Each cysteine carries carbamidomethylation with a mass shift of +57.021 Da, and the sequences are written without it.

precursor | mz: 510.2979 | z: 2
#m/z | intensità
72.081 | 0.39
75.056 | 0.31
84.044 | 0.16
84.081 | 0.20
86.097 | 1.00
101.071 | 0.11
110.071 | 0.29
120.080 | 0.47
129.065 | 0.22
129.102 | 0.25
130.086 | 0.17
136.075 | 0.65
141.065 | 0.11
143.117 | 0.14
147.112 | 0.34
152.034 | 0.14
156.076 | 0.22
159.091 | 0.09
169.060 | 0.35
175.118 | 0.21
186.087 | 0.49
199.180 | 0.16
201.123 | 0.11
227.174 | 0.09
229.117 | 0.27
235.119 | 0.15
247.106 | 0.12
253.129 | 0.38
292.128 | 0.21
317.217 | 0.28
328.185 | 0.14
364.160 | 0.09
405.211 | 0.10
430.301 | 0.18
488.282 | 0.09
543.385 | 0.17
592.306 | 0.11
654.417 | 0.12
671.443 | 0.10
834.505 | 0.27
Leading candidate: GQYQLLGIK 0.99
Modifications: none; Molecular formula: C47H78N12O13; Calculated mass: 1018.5811 Da; Precursor error: +0.1 ppm; Matched intensity: 57%; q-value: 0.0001; Protein: Pancreatic adenocarcinoma up-regulated factor (ZG16B, Q96DA0); Species: Homo sapiens; Measured neutral mass: 1018.581 Da; Peptide ends: one end was not made by the enzyme; Residues the ladder does not order: G1-Q2, G7-I8
Annotated peaks:
ion	m/z
y1	147.11
y3	317.22
y4	430.30
y5	543.39
y6	671.44
y7	834.51
b2	186.09
y1-H2O	129.10
y1-NH3	130.09
y6-NH3	654.42
b2-NH3	169.06
internal-LL-CO	199.18
internal-LL	227.17
internal-QY	292.13
internal-YQL	405.21
imm. Q-NH3	84.04
imm. K-NH3	84.08
imm. L/I	86.10
imm. Q	101.07
imm. Y	136.08

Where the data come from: Species sampled: Homo sapiens. Experimental condition: material: saliva. Digested with trypsin. Recorded with HCD fragmentation (instrument: Q Exactive).